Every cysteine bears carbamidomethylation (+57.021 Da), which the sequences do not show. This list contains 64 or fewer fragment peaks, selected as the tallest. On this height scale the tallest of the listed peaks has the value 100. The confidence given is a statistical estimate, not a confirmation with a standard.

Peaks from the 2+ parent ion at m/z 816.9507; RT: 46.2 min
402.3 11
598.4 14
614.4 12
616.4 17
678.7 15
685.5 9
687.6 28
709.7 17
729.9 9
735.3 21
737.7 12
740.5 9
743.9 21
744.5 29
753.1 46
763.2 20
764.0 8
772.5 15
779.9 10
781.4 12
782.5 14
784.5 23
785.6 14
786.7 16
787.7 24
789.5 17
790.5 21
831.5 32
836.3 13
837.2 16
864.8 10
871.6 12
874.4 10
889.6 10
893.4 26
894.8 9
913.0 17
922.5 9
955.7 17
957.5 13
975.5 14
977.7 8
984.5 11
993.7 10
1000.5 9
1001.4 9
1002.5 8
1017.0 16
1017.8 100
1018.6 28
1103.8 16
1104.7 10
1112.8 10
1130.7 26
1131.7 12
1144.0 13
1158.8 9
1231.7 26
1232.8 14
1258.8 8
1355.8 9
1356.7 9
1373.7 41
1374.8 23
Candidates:
* KSADTLWSIQKDLK, confident, 99%
PTMs: none; Molecular formula: C73H121N19O23; Calculated mass: 1631.8883 Da; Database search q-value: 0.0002; Source protein: L-lactate dehydrogenase B chain (LDHB, P00337); Location: 318-331; Taxon: Gallus gallus
Assignments:
744.5 y6
831.5 y7
1017.8 y8
1130.7 y9
1231.7 y10
753.1 y13^2
402.3 b4
616.4 b6
889.6 b8
1258.8 b11
1373.7 b12
614.4 y5-17
1000.5 y8-17
598.4 b6-18
784.5 b7-18
984.5 b9-18
1355.8 b12-18
785.6 b7-18 M+1
1018.6 y8 M+1
1131.7 y9 M+1
1232.8 y10 M+1
1374.8 b12 M+1

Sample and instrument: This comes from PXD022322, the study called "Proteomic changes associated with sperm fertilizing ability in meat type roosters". Species of origin: Gallus gallus. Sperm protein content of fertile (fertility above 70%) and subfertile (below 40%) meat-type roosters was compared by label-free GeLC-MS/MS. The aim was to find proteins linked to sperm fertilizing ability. Recorded for this sample: material: spermatozoa. Protease for the digest: trypsin. Measurements were performed with LTQ Orbitrap Velos as the instrument. The fragment scans are low resolution (about ±0.5 m/z).